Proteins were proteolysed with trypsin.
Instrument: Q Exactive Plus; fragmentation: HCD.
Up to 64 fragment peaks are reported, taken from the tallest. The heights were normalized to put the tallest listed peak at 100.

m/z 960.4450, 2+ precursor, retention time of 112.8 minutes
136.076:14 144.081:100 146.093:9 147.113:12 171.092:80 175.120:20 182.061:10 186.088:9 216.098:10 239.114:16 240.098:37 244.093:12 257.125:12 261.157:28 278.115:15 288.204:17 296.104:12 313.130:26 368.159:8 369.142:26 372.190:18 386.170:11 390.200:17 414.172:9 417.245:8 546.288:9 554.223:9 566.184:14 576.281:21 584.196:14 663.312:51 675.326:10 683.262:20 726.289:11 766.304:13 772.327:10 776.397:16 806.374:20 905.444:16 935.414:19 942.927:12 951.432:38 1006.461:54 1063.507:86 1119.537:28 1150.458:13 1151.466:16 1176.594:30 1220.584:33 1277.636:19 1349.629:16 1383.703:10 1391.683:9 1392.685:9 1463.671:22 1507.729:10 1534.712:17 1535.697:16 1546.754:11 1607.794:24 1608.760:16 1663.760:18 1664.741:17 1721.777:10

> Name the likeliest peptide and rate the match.
QQEANETLAEMEEELR
Reliability: very strong, 99%

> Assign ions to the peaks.
* 175.120 = y(1)
* 239.114 = b(2)-18
* 240.098 = b(2)-17
* 257.125 = b(2)
* 288.204 = y(2)
* 368.159 = b(3)-18
* 369.142 = b(3)-17
* 386.170 = b(3)
* 417.245 = y(3)
* 546.288 = y(4)
* 554.223 = b(5)-17
* 675.326 = y(5)
* 683.262 = b(6)-17
* 806.374 = y(6)
* 935.414 = y(7)
* 951.432 = precursor-18^2+
* 1006.461 = y(8)
* 1119.537 = y(9)
* 1220.584 = y(10)
* 1349.629 = y(11)
* 1463.671 = y(12)
* 1534.712 = y(13)
* 1663.760 = y(14)